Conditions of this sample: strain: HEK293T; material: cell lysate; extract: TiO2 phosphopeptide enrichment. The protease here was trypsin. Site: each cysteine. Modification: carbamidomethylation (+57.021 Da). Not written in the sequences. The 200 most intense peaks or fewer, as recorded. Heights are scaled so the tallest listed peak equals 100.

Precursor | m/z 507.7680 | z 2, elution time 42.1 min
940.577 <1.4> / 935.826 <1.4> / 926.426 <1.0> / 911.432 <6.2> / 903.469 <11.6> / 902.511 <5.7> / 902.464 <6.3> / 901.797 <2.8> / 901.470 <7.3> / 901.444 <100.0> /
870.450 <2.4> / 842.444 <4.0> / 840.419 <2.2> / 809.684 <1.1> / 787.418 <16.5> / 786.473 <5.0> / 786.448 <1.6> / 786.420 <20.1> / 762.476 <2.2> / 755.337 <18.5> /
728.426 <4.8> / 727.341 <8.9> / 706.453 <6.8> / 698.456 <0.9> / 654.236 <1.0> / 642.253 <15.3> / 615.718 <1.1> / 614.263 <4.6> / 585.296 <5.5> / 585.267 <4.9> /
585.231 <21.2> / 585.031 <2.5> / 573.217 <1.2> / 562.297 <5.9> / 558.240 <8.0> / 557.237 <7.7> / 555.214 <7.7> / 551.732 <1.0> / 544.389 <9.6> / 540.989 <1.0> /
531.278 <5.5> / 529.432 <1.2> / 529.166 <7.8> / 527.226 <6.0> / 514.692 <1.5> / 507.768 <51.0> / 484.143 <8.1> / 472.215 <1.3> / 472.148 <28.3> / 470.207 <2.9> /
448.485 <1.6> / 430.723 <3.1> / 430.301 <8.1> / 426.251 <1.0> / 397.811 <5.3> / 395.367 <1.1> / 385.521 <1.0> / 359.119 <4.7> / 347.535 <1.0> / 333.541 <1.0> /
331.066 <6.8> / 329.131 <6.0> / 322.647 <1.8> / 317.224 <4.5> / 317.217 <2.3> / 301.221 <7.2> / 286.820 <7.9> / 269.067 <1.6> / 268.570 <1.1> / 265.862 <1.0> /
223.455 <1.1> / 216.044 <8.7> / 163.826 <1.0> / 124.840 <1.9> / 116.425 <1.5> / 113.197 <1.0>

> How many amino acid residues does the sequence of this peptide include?
The peptide has 8 residues.

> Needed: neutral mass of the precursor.
Evaluating 2 × (m/z − 1.00728) gives 1013.521 Da.

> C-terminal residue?
Lysine, i.e. K.

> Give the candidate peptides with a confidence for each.
LDY(ph)ILGLK
Confidence in the match: confident
Lower-ranked matches: none

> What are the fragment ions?
317.217 y3 | 430.301 y4 | 786.420 y6 | 901.444 y7 | 472.148 b3 | 585.231 b4 | 755.337 b6 | 557.237 a4 | 727.341 a6 | 507.768 prec(2+) | 470.207 internal-Y(ph)IL | 527.226 internal-Y(ph)ILG | 216.044 immonium Y(ph) | 787.418 y6 isotope

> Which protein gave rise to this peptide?
Small ribosomal subunit protein uS4 (RPS9, P46781), residues 94 to 101.

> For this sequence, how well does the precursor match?
A theoretical m/z of 507.7672 puts the error at +1.6 ppm.

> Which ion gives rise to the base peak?
m/z 901.444 is identified as y7, representing the last 7 residues (DYILGLK), charge 1+.